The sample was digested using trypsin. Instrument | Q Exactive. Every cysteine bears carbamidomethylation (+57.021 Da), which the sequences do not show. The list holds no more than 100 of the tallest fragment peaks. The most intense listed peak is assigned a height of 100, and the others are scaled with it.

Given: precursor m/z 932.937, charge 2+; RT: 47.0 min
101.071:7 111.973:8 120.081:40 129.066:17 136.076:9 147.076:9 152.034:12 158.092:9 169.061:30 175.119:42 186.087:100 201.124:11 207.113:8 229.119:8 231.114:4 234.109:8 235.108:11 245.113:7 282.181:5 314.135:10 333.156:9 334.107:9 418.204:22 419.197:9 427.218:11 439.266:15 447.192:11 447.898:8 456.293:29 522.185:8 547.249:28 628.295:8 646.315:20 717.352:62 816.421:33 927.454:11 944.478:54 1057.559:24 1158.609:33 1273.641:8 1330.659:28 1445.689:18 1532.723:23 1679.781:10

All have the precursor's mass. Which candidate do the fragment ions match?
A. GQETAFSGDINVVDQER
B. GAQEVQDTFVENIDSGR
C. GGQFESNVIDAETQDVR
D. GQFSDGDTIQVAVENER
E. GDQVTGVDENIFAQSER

Answer: D

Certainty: 99%
Ions assigned: [(101.071, "imm. Q"), (120.081, "imm. F"), (158.092, "a2"), (169.061, "b2-NH3"), (175.119, "y1"), (186.087, "b2"), (201.124, "internal VE-CO"), (207.113, "internal FS-CO"), (229.119, "internal VE"), (235.108, "internal FS"), (333.156, "b3"), (418.204, "y3"), (547.249, "y4"), (646.315, "y5"), (717.352, "y6"), (816.421, "y7"), (927.454, "y8-NH3"), (944.478, "y8"), (1057.559, "y9"), (1158.609, "y10"), (1273.641, "y11"), (1330.659, "y12"), (1445.689, "y13"), (1532.723, "y14"), (1679.781, "y15")]